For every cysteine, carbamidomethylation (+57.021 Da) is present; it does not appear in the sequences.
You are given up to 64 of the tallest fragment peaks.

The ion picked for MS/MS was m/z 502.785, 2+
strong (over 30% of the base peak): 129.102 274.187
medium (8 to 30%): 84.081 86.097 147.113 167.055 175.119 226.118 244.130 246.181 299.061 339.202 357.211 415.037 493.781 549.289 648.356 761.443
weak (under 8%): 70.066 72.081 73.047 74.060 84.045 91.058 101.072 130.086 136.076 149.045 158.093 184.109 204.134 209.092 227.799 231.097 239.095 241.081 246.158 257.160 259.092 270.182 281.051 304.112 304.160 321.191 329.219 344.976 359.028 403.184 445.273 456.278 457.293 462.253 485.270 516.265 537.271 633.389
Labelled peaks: 147.113 [y1]; 246.181 [y2]; 462.253 [y4]; 549.289 [y5]; 648.356 [y6]; 761.443 [y7]; 445.273 [y8++]; 244.130 [b2]; 357.211 [b3]; 456.278 [b4]; 129.102 [y1-H2O]; 130.086 [y1-NH3]; 226.118 [b2-H2O]; 339.202 [b3-H2O]; 329.219 [a3]; 493.781 [parent-H2O++]; 304.112 [int SSE]; 403.184 [int VSSE]; 72.081 [V immonium]; 84.045 [E-H2O immonium]; 84.081 [K-NH3 immonium]; 86.097 [L/I immonium]
Best hit: DKLVSSEVK [firm]
Monoisotopic mass: 1003.5550 Da
Explained intensity: 51%
Backbone bonds with an ion: 7 of 8
Neutral mass: 1003.555 Da
Stretches of unproven order: S6-E7

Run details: Biological source: Pseudomonas aeruginosa PAO1. The study asks how Pseudomonas aeruginosa changes its proteome when it senses siderophores made by other microbes (xenosiderophores). PAO1 was grown under iron starvation with or without different xenosiderophores, and cell lysates were analysed by shotgun proteomics in biological triplicates. Enzymatic digestion was performed using trypsin. Measurements were performed with Q Exactive as the instrument.